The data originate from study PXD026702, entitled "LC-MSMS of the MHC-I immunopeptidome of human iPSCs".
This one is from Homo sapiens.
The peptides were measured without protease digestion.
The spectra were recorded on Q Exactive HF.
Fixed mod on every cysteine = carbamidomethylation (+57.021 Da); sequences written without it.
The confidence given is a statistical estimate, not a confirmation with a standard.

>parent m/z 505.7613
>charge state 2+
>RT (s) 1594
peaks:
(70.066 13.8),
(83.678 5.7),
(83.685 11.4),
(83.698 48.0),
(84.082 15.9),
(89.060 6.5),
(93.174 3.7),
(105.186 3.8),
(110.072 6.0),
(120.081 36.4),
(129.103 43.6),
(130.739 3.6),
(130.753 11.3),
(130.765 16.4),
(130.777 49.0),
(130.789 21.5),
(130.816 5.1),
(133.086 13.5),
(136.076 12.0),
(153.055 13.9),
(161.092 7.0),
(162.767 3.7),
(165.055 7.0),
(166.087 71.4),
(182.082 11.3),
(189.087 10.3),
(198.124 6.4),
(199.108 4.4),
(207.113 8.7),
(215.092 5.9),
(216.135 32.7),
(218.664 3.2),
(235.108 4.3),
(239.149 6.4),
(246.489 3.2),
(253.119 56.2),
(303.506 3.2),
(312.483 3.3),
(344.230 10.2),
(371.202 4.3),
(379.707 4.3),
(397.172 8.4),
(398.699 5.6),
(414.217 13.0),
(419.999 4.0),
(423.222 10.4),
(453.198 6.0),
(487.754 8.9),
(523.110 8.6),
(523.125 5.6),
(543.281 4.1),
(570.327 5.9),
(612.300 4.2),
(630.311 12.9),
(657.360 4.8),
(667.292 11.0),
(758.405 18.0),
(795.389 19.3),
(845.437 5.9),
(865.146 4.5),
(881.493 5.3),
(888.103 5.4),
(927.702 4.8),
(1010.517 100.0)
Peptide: SKKPESTSF, 99%
PTMs: none | Molecular formula: C44H71N11O16 | Calculated mass: 1009.5080 Da | Mass error: +0.0 ppm | Source protein: HAUS augmin-like complex subunit 8 (HAUS8, Q9BT25) | Protein positions: 124-132 | Protein's organism: Homo sapiens | Observed mass: 1009.508 Da | Residues the ladder does not order: S1-K2, P4-E5
Identified fragments: 166.087 y1, 253.119 y2, 667.292 y6, 795.389 y7, 216.135 b2, 344.230 b3, 570.327 b5, 657.360 b6, 758.405 b7, 379.707 b7²⁺, 845.437 b8, 423.222 b8²⁺, 235.108 y2-H2O, 198.124 b2-H2O, 199.108 b2-NH3, 414.217 b8-H2O²⁺, 1010.517 prec, 70.066 immonium P, 84.082 immonium K-NH3, 120.081 immonium F